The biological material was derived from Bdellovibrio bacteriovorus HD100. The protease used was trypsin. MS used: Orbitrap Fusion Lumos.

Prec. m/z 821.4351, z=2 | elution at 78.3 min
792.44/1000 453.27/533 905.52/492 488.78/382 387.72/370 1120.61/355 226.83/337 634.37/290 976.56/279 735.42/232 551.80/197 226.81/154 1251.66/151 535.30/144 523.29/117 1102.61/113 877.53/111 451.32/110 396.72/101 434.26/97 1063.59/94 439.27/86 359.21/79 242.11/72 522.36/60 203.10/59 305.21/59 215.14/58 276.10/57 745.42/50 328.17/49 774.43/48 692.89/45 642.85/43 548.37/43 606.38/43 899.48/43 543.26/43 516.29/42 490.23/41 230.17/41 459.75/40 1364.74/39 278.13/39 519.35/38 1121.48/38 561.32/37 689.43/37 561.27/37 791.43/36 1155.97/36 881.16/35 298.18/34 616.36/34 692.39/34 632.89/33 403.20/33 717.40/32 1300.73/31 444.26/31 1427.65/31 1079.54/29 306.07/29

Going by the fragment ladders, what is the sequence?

For the precursor at m/z 821.4351 in charge state 2+, the neutral mass is 1640.856 Da.

b series, reading in from the N-terminus, initial value a proton (1.007):
b1 434.26: +433.25 = E with the terminal +304.21
b2 535.30: +101.04 = T
b3 634.37: +99.07 = V
b4 735.42: +101.05 = T
b5 792.44: +57.02 = G
b6 905.52: +113.08 = L/I
b7 976.56: +71.04 = A
b8 1063.59: +87.03 = S
b9 1120.61: +57.02 = G
b10 1251.66: +131.05 = M
b11 1364.74: +113.08 = L/I
Step from the final b ion to the whole peptide (MH+ - H2O): 259.11 = maybe C(+57.02) + V, or M + Q; order not shown

So far the sequence reads (tmtpro)-ETVTGLASGML<259.11>, with masses in place of the unread parts. I and L are not distinguished.

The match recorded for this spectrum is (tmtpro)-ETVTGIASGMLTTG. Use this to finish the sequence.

259.11: TTG, 259.117 by calculation
Peptide mass: 1640.862 Da (calculated).

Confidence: high
Assigned peaks:
792.44  b5
905.52  b6
1120.61  b9
634.37  b3
976.56  b7
735.42  b4
1251.66  b10
535.30  b2
1102.61  b9-H2O
877.53  a6
434.26  b1
1063.59  b8
203.10  internal TT
305.21  tag ion
215.14  internal LT
276.10  internal SGM
774.43  b5-H2O
606.38  a3
1364.74  b11
278.13  y3
561.27  y6-H2O
616.36  b3-H2O
403.20  internal GMLT
717.40  b4-H2O